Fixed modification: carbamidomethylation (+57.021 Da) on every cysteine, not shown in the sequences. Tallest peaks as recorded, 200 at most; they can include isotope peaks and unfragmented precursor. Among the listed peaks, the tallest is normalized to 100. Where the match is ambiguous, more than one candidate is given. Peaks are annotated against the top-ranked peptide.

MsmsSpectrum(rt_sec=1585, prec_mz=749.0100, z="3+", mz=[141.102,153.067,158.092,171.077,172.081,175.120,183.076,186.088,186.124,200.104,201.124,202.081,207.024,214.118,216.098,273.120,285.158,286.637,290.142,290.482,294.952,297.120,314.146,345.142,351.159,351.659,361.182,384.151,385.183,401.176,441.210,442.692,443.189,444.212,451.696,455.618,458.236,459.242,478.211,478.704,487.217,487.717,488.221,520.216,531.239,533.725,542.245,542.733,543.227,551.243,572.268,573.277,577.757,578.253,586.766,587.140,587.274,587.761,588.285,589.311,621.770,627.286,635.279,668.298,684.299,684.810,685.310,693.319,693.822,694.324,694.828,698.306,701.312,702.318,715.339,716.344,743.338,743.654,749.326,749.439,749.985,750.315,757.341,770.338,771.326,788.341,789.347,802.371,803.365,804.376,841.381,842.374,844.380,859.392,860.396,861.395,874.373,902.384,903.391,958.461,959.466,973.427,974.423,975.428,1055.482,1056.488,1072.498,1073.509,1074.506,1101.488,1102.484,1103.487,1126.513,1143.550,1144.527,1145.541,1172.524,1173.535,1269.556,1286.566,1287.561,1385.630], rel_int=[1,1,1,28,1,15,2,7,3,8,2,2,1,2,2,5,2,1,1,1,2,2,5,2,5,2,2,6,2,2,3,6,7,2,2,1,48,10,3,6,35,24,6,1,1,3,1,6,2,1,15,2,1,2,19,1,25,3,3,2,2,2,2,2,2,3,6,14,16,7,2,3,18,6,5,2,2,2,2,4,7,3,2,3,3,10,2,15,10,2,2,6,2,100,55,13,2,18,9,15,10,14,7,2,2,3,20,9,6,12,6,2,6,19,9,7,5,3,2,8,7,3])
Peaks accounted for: y1 at 175.120 | y2 at 290.142 | y3 at 361.182 | y4 at 458.236 | y5 at 587.274 | y6 at 715.339 | y7 at 802.371 | y8 at 859.392 | y9 at 958.461 | y10 at 1072.498 | y11 at 1143.550 | y11(2+) at 572.268 | y1-NH3 at 158.092 | y2-NH3 at 273.120 | y4-NH3 at 441.210 | y6-NH3 at 698.306 | y8-H2O at 841.381 | y8-NH3 at 842.374 | y10-NH3 at 1055.482 | y11-NH3 at 1126.513 | y12-H2O(2+) at 627.286 | b7-H2O at 771.326 | b12-H2O at 1269.556 | parent-NH3(3+) at 743.338 | int NA at 186.088 | int NV-CO at 186.124 | int AQ at 200.104 | int SN at 202.081 | int NV at 214.118 | int SQ at 216.098 | int ANV at 285.158 | int NAQ at 314.146 | int SQE at 345.142 | int NAQA at 385.183 | int SNAQ at 401.176 | y4 iso1 at 459.242 | y6 iso1 at 716.344 | y8 iso1 at 860.396 | y8 iso2 at 861.395 | y9 iso1 at 959.466 | y10 iso1 at 1073.509 | y10 iso2 at 1074.506
Possible peptides: {"(ac)-EVSSQESNAQANVGSQEPADR": 0.99}
Modifications: acetylation on the N-terminus
Elemental formula: C88H141N29O40
Calculated monoisotopic mass: 2243.9891 Da
Precursor error: +8.5 ppm
Share of listed intensity explained: 51%
Protein match: Cyclic nucleotide-gated channel alpha-3 (CNGA3, Q16281)
Precursor neutral mass: 2244.008 Da

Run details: The sample originates from Homo sapiens. Digestion enzyme: trypsin. Precursor fragmentation: HCD.